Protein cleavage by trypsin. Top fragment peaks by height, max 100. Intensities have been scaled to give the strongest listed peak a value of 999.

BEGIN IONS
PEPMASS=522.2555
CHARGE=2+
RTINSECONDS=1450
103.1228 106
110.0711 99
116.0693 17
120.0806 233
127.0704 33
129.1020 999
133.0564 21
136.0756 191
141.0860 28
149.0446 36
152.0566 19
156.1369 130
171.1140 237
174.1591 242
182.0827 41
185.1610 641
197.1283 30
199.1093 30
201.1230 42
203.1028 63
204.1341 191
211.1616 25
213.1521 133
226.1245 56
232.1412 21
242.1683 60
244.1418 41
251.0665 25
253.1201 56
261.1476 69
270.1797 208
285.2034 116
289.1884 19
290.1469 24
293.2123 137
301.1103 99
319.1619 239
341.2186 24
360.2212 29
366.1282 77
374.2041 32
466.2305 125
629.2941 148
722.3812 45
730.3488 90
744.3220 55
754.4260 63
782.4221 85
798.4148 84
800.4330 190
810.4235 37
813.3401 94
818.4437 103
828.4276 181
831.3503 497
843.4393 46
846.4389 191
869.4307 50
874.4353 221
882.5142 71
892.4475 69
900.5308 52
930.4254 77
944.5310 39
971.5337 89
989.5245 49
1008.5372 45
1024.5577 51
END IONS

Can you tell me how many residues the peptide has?
9 residues in total.

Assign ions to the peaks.
129.10 (y1-H2O+), 831.35 (y7+), 319.16 (y3+), 120.08 (imm. F), 204.13 (y2+), 136.08 (imm. Y), 629.29 (y5+), 466.23 (y4+), 813.34 (y7-H2O+), 366.13 (SDY internal), 930.43 (y8+), 744.32 (y6+)

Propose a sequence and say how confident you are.
LVSDYFN[+0.9840]GK, confident, 99%

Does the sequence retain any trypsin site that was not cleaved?
None present.

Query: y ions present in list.
y2, y3, y4, y5, y6, y7 and y8.

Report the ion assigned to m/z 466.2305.
m/z 466.2305 corresponds to y4+, i.e. the last 4 residues (FNGK), charge 1+.

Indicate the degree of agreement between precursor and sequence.
The m/z calculates to 522.2558, so the error is -0.7 ppm.